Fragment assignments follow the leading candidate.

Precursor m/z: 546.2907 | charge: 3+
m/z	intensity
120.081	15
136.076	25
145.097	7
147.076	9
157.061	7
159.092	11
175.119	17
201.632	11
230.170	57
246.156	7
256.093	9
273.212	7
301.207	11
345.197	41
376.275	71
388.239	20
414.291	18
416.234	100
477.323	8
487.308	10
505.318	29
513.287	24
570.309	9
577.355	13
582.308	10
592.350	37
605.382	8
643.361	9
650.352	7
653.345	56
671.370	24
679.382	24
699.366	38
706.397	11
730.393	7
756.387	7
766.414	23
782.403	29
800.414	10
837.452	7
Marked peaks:
416.234  b2
376.275  y1
230.170  whole tag
345.197  b1
699.366  b4
592.350  y3
505.318  y2
782.403  b5-H2O
671.370  a4
513.287  b3
679.382  y4
766.414  y5
388.239  a2
159.092  immonium W
800.414  b5
487.308  y2-H2O
837.452  y6
Possible peptides:
- (+229.16)-DAPWTASSSEK(+229.16) - 99%
PTMs: a TMT 6/10/11-plex tag on the N-terminus and a TMT 6/10/11-plex tag on K11; Theoretical neutral mass: 1635.8510 Da; Precursor mass error: -0.4 ppm; Intensity explained: 66%; Bond coverage: 10 of 10; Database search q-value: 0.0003; Protein match: Vigilin (HDLBP, Q00341); Location: 1230-1240; Measured neutral mass: 1635.850 Da

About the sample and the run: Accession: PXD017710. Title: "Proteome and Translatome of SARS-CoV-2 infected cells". Species sampled: Homo sapiens. Human cells were infected with SARS-CoV-2 and their proteome and translatome were profiled at 2, 6, 10 and 24 hours after infection. Samples were multiplexed with TMT labelling, with a bridge channel of control sample, and the pooled multiplex was fractionated by high-pH reversed-phase chromatography. Conditions of this sample: run type: fraction series; material: cells; fraction: 3. enzyme=trypsin. Note that the data were acquired on Q Exactive HF with HCD fragmentation.